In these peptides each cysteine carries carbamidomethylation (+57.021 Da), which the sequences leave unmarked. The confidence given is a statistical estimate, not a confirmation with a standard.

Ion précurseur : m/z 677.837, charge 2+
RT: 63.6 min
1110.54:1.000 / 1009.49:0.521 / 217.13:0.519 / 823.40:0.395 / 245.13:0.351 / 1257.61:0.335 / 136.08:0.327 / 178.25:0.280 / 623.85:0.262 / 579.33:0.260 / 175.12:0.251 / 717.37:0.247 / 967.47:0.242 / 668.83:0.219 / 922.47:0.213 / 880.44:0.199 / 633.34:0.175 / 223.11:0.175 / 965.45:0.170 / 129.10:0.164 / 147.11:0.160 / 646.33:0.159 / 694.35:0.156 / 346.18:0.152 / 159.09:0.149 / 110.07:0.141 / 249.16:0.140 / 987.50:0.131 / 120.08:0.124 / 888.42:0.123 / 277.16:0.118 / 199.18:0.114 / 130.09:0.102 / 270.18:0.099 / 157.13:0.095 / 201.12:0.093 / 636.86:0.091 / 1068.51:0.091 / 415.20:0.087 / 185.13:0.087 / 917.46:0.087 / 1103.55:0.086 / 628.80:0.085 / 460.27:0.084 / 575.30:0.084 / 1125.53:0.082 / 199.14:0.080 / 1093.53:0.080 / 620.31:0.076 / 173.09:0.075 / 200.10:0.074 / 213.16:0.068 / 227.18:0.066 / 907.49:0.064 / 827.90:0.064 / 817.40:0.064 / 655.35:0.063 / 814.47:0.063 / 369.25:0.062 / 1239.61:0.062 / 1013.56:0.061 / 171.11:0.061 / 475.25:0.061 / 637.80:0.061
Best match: PFTSVEDLQYR - 99%
Mods: none | Explained intensity: 49% | Bond coverage: 8 of 10 | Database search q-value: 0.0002 | Neutral mass: 1353.659 Da
Assigned peaks: 1110.54 (y9) | 1009.49 (y8) | 217.13 (a2) | 823.40 (y6) | 245.13 (b2) | 1257.61 (y10) | 136.08 (imm(Y)) | 579.33 (y4) | 175.12 (y1) | 668.83 (parent-H2O^2+) | 922.47 (y7) | 694.35 (y5) | 346.18 (b3) | 120.08 (imm(F)) | 415.20 (b4-H2O) | 1093.53 (y9-NH3) | 620.31 (y10-H2O^2+) | 1239.61 (y10-H2O)

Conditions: Organism: Moorella thermoacetica ATCC 39073. Sample conditions: strain: ATCC 39073. Enzyme used for proteolysis: trypsin. Acquisition: HCD on Orbitrap Fusion Lumos.